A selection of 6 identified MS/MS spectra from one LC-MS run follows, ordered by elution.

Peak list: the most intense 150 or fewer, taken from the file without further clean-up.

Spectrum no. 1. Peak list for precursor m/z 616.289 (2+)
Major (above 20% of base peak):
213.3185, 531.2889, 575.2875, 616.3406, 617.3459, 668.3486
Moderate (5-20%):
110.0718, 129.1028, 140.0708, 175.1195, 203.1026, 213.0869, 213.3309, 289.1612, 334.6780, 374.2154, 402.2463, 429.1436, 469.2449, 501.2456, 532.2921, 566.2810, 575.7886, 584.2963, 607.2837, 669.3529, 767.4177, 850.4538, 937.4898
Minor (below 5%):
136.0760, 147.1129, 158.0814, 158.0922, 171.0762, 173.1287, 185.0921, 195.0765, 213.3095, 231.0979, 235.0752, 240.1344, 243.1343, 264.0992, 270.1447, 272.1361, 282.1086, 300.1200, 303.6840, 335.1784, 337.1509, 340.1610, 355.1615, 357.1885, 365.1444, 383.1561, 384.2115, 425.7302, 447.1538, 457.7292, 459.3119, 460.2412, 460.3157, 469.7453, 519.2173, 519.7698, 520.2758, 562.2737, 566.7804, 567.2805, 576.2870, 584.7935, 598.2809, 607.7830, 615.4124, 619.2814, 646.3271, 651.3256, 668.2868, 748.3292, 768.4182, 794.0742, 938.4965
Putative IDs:
1. ETSM(ox)VHELNR - firm
Fragment assignments: 110.0718 is immonium H | 158.0922 is y1-NH3 | 175.1195 is y1 | 203.1026 is a2 | 213.0869 is b2-H2O | 231.0979 is b2 | 235.0752 is internal-SM(ox) | 243.1343 is internal-EL | 272.1361 is y2-NH3 | 289.1612 is y2 | 300.1200 is b3-H2O | 334.6780 is y5^2 | 335.1784 is y5^2 isotope | 384.2115 is y6^2 | 402.2463 is y3 | 425.7302 is y7-CH4SO^2 | 447.1538 is b4-H2O | 457.7292 is y7^2 | 469.2449 is y8-CH4SO^2 | 469.7453 is y8-CH4SO^2 isotope | 501.2456 is y8^2 | 531.2889 is y4 | 532.2921 is y4 isotope | 584.2963 is precursor-CH4SO^2 | 584.7935 is precursor-CH4SO^2 isotope | 607.2837 is precursor-H2O^2 | 607.7830 is precursor-H2O^2 isotope | 651.3256 is y5-NH3 | 668.3486 is y5 | 669.3529 is y5 isotope | 767.4177 is y6 | 768.4182 is y6 isotope | 850.4538 is y7-CH4SO | 937.4898 is y8-CH4SO | 938.4965 is y8-CH4SO isotope

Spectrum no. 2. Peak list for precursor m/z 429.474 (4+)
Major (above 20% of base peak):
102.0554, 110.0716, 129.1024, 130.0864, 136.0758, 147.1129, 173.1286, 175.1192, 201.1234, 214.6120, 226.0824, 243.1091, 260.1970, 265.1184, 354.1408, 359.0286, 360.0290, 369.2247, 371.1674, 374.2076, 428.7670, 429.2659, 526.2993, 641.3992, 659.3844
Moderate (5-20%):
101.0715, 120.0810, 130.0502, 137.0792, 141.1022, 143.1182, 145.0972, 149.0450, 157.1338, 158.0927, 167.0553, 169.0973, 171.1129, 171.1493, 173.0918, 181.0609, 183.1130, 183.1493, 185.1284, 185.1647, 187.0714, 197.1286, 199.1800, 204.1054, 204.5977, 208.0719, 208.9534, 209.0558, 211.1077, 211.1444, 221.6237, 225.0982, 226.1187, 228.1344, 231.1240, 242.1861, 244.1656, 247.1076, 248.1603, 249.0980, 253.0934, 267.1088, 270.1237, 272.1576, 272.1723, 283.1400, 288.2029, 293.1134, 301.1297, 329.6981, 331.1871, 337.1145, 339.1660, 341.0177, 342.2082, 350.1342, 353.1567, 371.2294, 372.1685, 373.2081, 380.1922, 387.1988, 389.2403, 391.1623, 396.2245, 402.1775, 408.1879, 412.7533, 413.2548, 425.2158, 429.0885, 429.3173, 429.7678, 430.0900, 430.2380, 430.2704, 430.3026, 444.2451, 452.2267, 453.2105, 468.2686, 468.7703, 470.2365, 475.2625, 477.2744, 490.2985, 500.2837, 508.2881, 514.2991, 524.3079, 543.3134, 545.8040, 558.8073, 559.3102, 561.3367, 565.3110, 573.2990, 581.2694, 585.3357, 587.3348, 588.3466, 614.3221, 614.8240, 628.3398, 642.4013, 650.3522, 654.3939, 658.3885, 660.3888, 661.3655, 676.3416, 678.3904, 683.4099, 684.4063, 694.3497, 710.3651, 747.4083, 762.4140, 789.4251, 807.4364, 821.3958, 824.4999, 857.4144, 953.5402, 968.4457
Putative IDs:
1. QNQVEYEGLKHEIK - firm
Fragment assignments: 101.0715 is a1 | 102.0554 is immonium E | 110.0716 is immonium H | 129.1024 is y1-H2O | 130.0864 is y1-NH3 | 136.0758 is immonium Y | 137.0792 is immonium Y isotope | 147.1129 is y1 | 225.0982 is b2-H2O | 226.0824 is b2-NH3 | 242.1861 is y2-H2O | 243.1091 is b2 | 260.1970 is y2 | 350.1342 is internal-YEG | 353.1567 is b3-H2O | 354.1408 is b3-NH3 | 371.1674 is b3 | 371.2294 is y3-H2O | 372.1685 is b3 isotope | 380.1922 is internal-HEI | 389.2403 is y3 | 412.7533 is y7^2 | 413.2548 is y7^2 isotope | 425.2158 is precursor-NH3^4 | 452.2267 is b4-H2O | 453.2105 is b4-NH3 | 468.2686 is y8-H2O^2 | 468.7703 is y8-H2O^2 isotope | 470.2365 is b4 | 477.2744 is y8^2 | 508.2881 is y4-H2O | 526.2993 is y4 | 558.8073 is y9^2 | 559.3102 is y9^2 isotope | 581.2694 is b5-H2O | 614.3221 is y10-H2O^2 | 614.8240 is y10-H2O^2 isotope | 654.3939 is y5 | 824.4999 is y7 | 953.5402 is y8

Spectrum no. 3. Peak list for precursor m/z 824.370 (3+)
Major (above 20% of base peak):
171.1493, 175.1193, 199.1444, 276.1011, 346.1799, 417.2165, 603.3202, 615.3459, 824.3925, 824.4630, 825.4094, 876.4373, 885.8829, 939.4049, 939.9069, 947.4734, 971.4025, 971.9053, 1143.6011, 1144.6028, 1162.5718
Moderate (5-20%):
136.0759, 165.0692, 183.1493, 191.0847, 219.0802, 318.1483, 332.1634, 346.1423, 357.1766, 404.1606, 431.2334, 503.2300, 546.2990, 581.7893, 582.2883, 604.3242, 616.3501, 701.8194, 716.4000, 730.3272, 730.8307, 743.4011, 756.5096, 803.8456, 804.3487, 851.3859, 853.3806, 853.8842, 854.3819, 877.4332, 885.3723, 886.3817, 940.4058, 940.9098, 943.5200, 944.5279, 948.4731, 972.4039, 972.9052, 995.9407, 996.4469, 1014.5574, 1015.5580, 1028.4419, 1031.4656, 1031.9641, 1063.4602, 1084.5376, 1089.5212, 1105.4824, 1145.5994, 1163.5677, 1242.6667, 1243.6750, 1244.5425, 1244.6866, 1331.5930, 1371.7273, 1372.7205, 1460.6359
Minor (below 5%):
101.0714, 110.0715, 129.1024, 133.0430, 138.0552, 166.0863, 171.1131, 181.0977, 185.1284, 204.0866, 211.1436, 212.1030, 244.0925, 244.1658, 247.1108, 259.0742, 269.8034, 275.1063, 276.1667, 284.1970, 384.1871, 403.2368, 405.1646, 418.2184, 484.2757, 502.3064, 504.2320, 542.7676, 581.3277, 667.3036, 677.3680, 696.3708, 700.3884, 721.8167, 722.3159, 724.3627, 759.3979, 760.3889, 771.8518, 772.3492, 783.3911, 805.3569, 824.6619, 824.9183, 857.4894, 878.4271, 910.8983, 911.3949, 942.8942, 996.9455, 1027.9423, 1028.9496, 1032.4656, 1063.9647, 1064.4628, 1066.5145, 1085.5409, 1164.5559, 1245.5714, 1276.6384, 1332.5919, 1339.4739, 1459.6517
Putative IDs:
1. VVM(ox)ALGDYM(ox)GASC(cam)HAC(cam)IGGTNVR - firm
Fragment assignments: 110.0715 is immonium H | 133.0430 is immonium C(cam) | 136.0759 is immonium Y | 171.1493 is a2 | 175.1193 is y1 | 199.1444 is b2 | 276.1011 is internal-M(ox)GA | 318.1483 is internal-VM(ox)A | 332.1634 is internal-M(ox)AL | 346.1799 is b3 | 357.1766 is internal-ALGD | 417.2165 is b4 | 418.2184 is b4 isotope | 431.2334 is internal-VM(ox)AL | 542.7676 is y10^2 | 546.2990 is y5 | 603.3202 is y6 | 604.3242 is y6 isotope | 701.8194 is y13^2 | 716.4000 is y7 | 721.8167 is y14-NH3^2 | 722.3159 is y14-NH3^2 isotope | 730.3272 is y14^2 | 730.8307 is y14^2 isotope | 771.8518 is y15-CH4SO^2 | 772.3492 is y15-CH4SO^2 isotope | 803.8456 is y15^2 | 804.3487 is y15^2 isotope | 853.3806 is y16-CH4SO^2 | 853.8842 is y16-CH4SO^2 isotope | 854.3819 is y16-CH4SO^2 2nd isotope | 876.4373 is y8 | 877.4332 is y8 isotope | 885.3723 is y16^2 | 910.8983 is y17-CH4SO^2 | 911.3949 is y17-CH4SO^2 isotope | 939.4049 is y18-CH4SO^2 | 939.9069 is y18-CH4SO^2 isotope | 940.4058 is y18-CH4SO^2 2nd isotope | 940.9098 is y18-CH4SO^2 3rd isotope | 942.8942 is y17^2 | 947.4734 is y9 | 948.4731 is y9 isotope | 971.4025 is y18^2 | 971.9053 is y18^2 isotope | 972.4039 is y18^2 2nd isotope | 972.9052 is y18^2 3rd isotope | 995.9407 is y19-CH4SO^2 | 996.4469 is y19-CH4SO^2 isotope | 996.9455 is y19-CH4SO^2 2nd isotope | 1027.9423 is y19^2 | 1031.4656 is y20-CH4SO^2 | 1031.9641 is y20-CH4SO^2 isotope | 1032.4656 is y20-CH4SO^2 2nd isotope | 1063.4602 is y20^2 | 1063.9647 is y20^2 isotope | 1064.4628 is y20^2 2nd isotope | 1066.5145 is y10-H2O | 1084.5376 is y10 | 1085.5409 is y10 isotope | 1244.5425 is y11 | 1331.5930 is y12 | 1332.5919 is y12 isotope | 1459.6517 is y14 | 1460.6359 is b14-CH4SO

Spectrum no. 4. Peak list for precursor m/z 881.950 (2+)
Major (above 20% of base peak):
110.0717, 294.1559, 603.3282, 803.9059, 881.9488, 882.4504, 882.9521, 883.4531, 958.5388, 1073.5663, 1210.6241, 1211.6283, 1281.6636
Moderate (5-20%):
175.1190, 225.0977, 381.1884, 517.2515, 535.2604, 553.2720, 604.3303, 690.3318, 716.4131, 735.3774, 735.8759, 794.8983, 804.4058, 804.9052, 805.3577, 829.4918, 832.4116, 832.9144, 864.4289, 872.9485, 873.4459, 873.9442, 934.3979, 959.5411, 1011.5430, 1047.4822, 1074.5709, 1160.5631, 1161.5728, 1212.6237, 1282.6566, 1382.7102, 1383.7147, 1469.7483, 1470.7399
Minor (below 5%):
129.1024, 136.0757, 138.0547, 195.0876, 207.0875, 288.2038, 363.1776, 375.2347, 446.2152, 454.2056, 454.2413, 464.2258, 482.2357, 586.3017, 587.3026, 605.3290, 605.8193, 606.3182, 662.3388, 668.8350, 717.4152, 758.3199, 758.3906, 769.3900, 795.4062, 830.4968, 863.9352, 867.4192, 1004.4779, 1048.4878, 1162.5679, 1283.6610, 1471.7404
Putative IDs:
1. VGHSTAHDEIIPMSIR - firm
Fragment assignments: 110.0717 is immonium H | 129.1024 is a2 | 175.1190 is y1 | 195.0876 is internal-GH | 207.0875 is internal-HS-H2O | 225.0977 is internal-HS | 288.2038 is y2 | 294.1559 is b3 | 363.1776 is b4-H2O | 375.2347 is y3 | 381.1884 is b4 | 454.2413 is a5 | 464.2258 is b5-H2O | 482.2357 is b5 | 535.2604 is b6-H2O | 553.2720 is b6 | 586.3017 is y5-NH3 | 587.3026 is y5-NH3 isotope | 603.3282 is y5 | 604.3303 is y5 isotope | 605.3290 is y5 2nd isotope | 605.8193 is y10^2 | 606.3182 is y10^2 isotope | 662.3388 is a7 | 690.3318 is b7 | 716.4131 is y6 | 717.4152 is y6 isotope | 735.3774 is y13^2 | 735.8759 is y13^2 isotope | 794.8983 is b15^2 | 795.4062 is b15^2 isotope | 803.9059 is y14^2 | 804.4058 is y14^2 isotope | 804.9052 is y14^2 2nd isotope | 805.3577 is b8 | 829.4918 is y7 | 830.4968 is y7 isotope | 832.4116 is y15^2 | 832.9144 is y15^2 isotope | 872.9485 is precursor-H2O^2 | 873.4459 is precursor-H2O^2 isotope | 873.9442 is precursor-H2O^2 2nd isotope | 881.9488 is precursor^2 | 882.4504 is precursor^2 isotope | 882.9521 is precursor^2 2nd isotope | 883.4531 is precursor^2 3rd isotope | 934.3979 is b9 | 958.5388 is y8 | 959.5411 is y8 isotope | 1047.4822 is b10 | 1048.4878 is b10 isotope | 1073.5663 is y9 | 1074.5709 is y9 isotope | 1160.5631 is b11 | 1161.5728 is b11 isotope | 1162.5679 is b11 2nd isotope | 1210.6241 is y10 | 1211.6283 is y10 isotope | 1212.6237 is y10 2nd isotope | 1281.6636 is y11 | 1282.6566 is y11 isotope | 1283.6610 is y11 2nd isotope | 1382.7102 is y12 | 1383.7147 is y12 isotope | 1469.7483 is y13 | 1470.7399 is y13 isotope | 1471.7404 is y13 2nd isotope

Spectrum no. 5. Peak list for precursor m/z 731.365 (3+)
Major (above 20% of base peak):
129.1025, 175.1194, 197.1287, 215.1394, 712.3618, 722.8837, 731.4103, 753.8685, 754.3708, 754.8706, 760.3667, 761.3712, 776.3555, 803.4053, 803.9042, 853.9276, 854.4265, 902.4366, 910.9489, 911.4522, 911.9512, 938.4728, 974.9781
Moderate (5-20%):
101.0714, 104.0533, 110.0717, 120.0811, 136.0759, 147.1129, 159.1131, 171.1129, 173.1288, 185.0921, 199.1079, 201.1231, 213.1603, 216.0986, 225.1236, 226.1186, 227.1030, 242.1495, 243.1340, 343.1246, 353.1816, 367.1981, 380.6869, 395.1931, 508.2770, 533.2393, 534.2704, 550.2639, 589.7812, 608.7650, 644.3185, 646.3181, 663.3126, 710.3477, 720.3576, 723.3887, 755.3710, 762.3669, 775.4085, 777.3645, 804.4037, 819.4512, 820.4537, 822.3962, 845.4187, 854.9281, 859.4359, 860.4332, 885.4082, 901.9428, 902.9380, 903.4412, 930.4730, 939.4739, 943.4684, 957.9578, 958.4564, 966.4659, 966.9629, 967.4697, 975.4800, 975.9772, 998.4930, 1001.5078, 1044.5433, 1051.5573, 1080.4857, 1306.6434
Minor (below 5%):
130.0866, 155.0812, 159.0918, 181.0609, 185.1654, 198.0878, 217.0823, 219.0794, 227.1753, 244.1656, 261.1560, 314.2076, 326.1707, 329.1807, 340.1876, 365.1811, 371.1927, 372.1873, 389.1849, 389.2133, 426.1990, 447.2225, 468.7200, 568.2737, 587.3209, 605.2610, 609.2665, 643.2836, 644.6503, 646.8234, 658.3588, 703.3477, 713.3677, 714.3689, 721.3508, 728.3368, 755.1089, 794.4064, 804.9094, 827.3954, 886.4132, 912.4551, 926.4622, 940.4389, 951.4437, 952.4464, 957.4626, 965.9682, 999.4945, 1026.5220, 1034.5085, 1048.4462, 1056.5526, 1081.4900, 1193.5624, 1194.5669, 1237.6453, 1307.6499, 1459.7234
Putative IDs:
1. GDTSMLKPTLM(ox)AAVPEIMDR - good
Fragment assignments: 104.0533 is immonium M | 175.1194 is y1 | 242.1495 is internal-AAV | 326.1707 is internal-VPE | 340.1876 is internal-PEI | 343.1246 is b4-H2O | 380.6869 is y6^2 | 389.1849 is internal-M(ox)AAV | 534.2704 is y4 | 605.2610 is b6 | 663.3126 is y5 | 712.3618 is y19^3 | 760.3667 is y6 | 761.3712 is y6 isotope | 859.4359 is y7 | 860.4332 is y7 isotope | 930.4730 is y8 | 943.4684 is b18-NH3^2 | 1001.5078 is y9 | 1026.5220 is b10-H2O | 1044.5433 is b10 | 1459.7234 is y13

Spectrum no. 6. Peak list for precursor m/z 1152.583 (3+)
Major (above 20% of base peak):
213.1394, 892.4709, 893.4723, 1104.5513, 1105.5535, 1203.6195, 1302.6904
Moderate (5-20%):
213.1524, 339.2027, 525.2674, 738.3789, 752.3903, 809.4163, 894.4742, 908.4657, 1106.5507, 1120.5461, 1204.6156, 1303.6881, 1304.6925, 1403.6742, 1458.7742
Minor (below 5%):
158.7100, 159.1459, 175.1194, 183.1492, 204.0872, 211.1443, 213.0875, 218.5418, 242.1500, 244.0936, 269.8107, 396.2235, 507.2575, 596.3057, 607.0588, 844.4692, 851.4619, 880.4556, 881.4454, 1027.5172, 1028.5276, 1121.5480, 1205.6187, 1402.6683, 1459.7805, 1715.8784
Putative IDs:
1. ALQDPNVAAFM(ox)VEPIQGEAGVVVPDPGYLMGVR - good
Fragment assignments: 175.1194 is y1 | 183.1492 is internal-PI-CO | 211.1443 is internal-PI | 213.0875 is internal-DP | 242.1500 is internal-LQ | 244.0936 is internal-QD | 339.2027 is internal-PIQ | 396.2235 is internal-PIQG | 507.2575 is b5-H2O | 525.2674 is b5 | 596.3057 is internal-PIQGEA | 738.3789 is b7 | 809.4163 is b8 | 880.4556 is b9 | 892.4709 is y8 | 893.4723 is y8 isotope | 894.4742 is y8 2nd isotope | 1027.5172 is b10 | 1028.5276 is b10 isotope | 1104.5513 is y10 | 1105.5535 is y10 isotope | 1106.5507 is y10 2nd isotope | 1203.6195 is y11 | 1204.6156 is y11 isotope | 1205.6187 is y11 2nd isotope | 1302.6904 is y12 | 1303.6881 is y12 isotope | 1304.6925 is y12 2nd isotope | 1402.6683 is b13 | 1458.7742 is y14 | 1459.7805 is y14 isotope | 1715.8784 is y17

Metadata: Monoclonal antibodies were used to immunoprecipitate their target proteins from cell culture extracts, maize or zebrafish tissue lysates. The specific bands, identified by comparison with a negative antibody control on SDS-PAGE and Western blot, were excised and analysed by LC-MS/MS to identify the antigen. Conditions of this sample: material: SDS-PAGE gel band of immunoprecipitate; treatment: immunoprecipitation with monoclonal antibody; extract: antibody pull-down, in-gel digest. The peptides result from digestion with trypsin. Tandem mass spectra were obtained by HCD.